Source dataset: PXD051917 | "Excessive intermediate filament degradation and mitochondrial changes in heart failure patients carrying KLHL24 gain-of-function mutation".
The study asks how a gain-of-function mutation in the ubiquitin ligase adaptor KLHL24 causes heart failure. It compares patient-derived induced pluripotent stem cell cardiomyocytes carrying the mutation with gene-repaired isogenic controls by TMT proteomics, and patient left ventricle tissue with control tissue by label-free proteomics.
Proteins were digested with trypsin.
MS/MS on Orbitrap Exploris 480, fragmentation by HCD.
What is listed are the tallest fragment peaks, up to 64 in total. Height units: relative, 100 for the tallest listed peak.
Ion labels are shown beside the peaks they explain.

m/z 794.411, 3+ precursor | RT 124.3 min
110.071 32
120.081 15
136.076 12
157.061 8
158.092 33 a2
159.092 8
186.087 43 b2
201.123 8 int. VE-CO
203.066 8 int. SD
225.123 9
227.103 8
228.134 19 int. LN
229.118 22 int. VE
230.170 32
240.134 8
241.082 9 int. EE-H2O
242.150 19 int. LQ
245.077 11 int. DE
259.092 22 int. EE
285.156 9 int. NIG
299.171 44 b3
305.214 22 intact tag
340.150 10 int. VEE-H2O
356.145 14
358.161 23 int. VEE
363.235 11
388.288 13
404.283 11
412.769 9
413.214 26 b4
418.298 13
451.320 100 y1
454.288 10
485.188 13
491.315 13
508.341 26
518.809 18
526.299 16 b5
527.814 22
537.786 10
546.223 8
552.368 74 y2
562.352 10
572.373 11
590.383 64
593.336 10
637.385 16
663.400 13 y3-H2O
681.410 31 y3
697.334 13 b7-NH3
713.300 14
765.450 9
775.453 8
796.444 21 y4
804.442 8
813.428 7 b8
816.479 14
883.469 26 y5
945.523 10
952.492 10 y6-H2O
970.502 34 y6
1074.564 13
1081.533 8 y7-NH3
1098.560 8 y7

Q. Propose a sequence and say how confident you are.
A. NALNIGMVEEVLQSSDETK(tmtpro) (near certain)